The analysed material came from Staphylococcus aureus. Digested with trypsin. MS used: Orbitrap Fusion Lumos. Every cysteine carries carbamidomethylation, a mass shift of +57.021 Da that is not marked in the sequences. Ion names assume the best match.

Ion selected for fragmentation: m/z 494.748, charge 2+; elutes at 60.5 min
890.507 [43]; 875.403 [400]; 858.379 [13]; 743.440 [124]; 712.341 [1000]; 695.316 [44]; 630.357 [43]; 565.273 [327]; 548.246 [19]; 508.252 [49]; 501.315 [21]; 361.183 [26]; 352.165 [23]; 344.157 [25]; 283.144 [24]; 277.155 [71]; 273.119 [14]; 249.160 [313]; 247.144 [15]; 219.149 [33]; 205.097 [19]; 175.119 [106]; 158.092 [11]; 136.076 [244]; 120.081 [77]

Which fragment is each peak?
120.081 [imm(F)], 136.076 [imm(Y)], 158.092 [y1-NH3], 175.119 [y1], 205.097 [internal FG], 249.160 [a2], 273.119 [y2-NH3], 277.155 [b2], 283.144 [y5++], 344.157 [y3-NH3], 352.165 [internal FGF], 361.183 [y3], 508.252 [y4], 548.246 [y5-NH3], 565.273 [y5], 695.316 [y6-NH3], 712.341 [y6], 858.379 [y7-NH3], 875.403 [y7]

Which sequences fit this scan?
IYFGFADR
Probability: 99%
Other candidates: none

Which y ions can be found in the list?
y1, y3, y4, y5, y6 and y7.